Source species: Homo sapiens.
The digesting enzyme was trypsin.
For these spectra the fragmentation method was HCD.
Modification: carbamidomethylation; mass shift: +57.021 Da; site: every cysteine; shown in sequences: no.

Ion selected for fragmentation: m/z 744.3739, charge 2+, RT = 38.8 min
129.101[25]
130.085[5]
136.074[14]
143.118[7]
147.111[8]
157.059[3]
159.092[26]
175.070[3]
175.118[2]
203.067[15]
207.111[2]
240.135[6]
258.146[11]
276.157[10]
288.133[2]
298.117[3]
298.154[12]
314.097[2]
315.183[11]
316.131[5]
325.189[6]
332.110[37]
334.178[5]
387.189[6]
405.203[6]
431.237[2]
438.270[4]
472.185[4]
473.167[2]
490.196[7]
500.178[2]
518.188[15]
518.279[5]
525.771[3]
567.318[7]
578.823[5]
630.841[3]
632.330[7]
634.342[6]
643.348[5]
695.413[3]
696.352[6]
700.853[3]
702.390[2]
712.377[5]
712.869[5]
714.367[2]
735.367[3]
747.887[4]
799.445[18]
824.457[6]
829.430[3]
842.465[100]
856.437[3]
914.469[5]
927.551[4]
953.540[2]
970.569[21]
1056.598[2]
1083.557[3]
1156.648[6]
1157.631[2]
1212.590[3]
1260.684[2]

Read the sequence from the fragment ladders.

Neutral mass 1486.733 Da (precursor m/z 744.3739, 2+).

y ions read from the C-terminal end; the starting point is water plus a proton (19.018):
y1 147.111: +128.093 = K
y2 276.157: +129.046 = E
y3 405.203: +129.046 = E
y4 518.279: +113.076 = L/I
y5 632.330: +114.051 = N
y7 842.465: +210.135 = a gap that may be L/I + P (this step gives no order)
y8 970.569: +128.104 = K
y9 1156.648: +186.079 = W
What remains between the final y ion and the whole peptide (MH+)? 331.09 = a stretch that the mass alone does not identify

Start at 1.007 (a proton) and follow the b series from the N-terminus:
b2 203.067: +202.060 = a gap that may be A + M, or D + S (this step gives no order)
b3 332.110: +129.043 = a gap consistent with E
b4 518.188: +186.078 = W
b? 1083.557: +565.369 = a stretch that the mass alone does not identify
b? 1212.590: +129.033 = E
MH+ - H2O - last b ion: 257.14 = a gap that may be E + K, or R + T (this step gives no order)

Result: <gap 202.060><gap 129.043>WK<gap 210.135>NLEEK, incomplete where a mass is shown. Each L may be isoleucine.

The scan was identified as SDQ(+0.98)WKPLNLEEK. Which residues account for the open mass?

Gap 202.060 -> SD (202.059)
Gap 129.043 -> Q(+0.98) (129.043)
Gap 210.135 -> PL (210.137)
The whole peptide comes to 1486.730 Da, against 1486.733 measured.

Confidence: 0.99
Peak labels:
147.11 → y1
276.16 → y2
405.20 → y3
518.28 → y4
632.33 → y5
842.47 → y7
970.57 → y8
1156.65 → y9
578.82 → y9++
643.35 → y10++
700.85 → y11++
203.07 → b2
332.11 → b3
518.19 → b4
1083.56 → b9
1212.59 → b10
130.09 → y1-NH3
258.15 → y2-H2O
387.19 → y3-H2O
824.46 → y7-H2O
953.54 → y8-NH3
634.34 → y10-H2O++
314.10 → b3-H2O
500.18 → b4-H2O
175.07 → a2
490.20 → a4
735.37 → p-H2O++
315.18 → int. WK
316.13 → int. Q(+0.98)W
325.19 → int. PLN
438.27 → int. PLNL
567.32 → int. PLNLE
159.09 → immonium W